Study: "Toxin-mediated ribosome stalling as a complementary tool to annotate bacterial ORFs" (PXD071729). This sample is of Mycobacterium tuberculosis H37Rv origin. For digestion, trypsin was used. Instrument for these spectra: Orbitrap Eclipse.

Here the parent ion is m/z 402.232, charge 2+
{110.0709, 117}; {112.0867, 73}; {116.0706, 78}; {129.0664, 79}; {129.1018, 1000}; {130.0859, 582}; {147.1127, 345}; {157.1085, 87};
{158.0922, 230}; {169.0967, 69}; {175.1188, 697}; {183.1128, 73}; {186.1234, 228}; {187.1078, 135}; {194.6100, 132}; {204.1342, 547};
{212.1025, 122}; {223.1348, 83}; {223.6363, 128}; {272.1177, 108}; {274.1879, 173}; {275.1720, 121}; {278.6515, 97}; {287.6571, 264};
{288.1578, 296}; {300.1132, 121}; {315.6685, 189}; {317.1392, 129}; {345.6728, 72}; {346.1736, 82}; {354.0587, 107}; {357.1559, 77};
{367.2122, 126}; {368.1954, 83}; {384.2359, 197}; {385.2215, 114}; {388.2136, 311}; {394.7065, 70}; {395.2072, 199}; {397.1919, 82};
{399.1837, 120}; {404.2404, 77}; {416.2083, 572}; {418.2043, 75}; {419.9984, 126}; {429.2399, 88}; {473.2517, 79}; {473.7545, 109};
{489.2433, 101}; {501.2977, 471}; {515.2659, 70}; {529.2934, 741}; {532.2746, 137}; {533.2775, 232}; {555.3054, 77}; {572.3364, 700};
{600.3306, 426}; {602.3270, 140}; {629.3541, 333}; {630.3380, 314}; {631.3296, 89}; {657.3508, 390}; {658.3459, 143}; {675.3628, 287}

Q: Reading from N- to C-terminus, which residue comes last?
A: K, that is, lysine.

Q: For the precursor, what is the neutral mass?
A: Computed: 802.449 Da. Method: (m/z − 1.00728) × 2.

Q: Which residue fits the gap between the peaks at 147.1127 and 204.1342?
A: That is a gap of 57.0215, so it matches glycine (G) (residue mass 57.0215).

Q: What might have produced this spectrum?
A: RC(+57.02)VLAGK
Conf.: 99%

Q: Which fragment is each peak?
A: 129.1018 y1-H2O, 529.2934 b4, 572.3364 a5, 130.0859 y1-NH3, 416.2083 b3, 204.1342 y2, 501.2977 a4, 600.3306 b5, 657.3508 b6, 147.1127 y1, 629.3541 a6, 388.2136 a3, 186.1234 y2-H2O, 315.6685 y6-NH3²⁺, 187.1078 y2-NH3, 317.1392 b2, 300.1132 b2-NH3, 275.1720 y3, 399.1837 b3-NH3, 112.0867 immonium R-NH3